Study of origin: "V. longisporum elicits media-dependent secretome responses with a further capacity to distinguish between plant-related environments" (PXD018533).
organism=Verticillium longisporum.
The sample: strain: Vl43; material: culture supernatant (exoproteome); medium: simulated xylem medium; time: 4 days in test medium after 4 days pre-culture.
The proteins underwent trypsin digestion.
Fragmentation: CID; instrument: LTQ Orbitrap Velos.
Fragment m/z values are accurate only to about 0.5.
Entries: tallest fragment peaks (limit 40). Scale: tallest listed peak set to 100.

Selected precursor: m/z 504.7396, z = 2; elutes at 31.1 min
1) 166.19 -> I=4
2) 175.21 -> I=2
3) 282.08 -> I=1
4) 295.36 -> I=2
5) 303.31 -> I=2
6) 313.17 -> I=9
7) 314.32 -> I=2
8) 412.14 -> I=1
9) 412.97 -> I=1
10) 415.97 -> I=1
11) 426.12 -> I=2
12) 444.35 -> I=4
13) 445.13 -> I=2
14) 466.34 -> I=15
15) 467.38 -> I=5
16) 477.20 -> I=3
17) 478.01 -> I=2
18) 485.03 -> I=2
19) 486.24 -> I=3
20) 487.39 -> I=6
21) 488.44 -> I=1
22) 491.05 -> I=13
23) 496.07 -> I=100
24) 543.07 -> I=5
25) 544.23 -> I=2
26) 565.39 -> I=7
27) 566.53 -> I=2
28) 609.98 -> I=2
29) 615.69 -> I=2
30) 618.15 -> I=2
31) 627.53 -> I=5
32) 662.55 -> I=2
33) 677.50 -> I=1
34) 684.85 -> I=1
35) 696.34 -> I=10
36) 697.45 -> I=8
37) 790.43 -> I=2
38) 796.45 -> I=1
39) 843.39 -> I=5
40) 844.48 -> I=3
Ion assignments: 175.21: y1, 303.31: y2, 466.34: y3, 565.39: y4, 696.34: y5, 843.39: y6, 166.19: b1, 313.17: b2, 444.35: b3, 295.36: b2-H2O, 426.12: b3-H2O, 496.07: p-H2O²⁺, 467.38: y3 M+1, 566.53: y4 M+1, 844.48: y6 M+1
Call: (+27.99)-HFMVYQR [good, 90%]
Formula: C46H65N13O11S; Monoisotopic mass: 1007.4647 Da; Bond coverage: 6 of 6; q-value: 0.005; Organism: Verticillium longisporum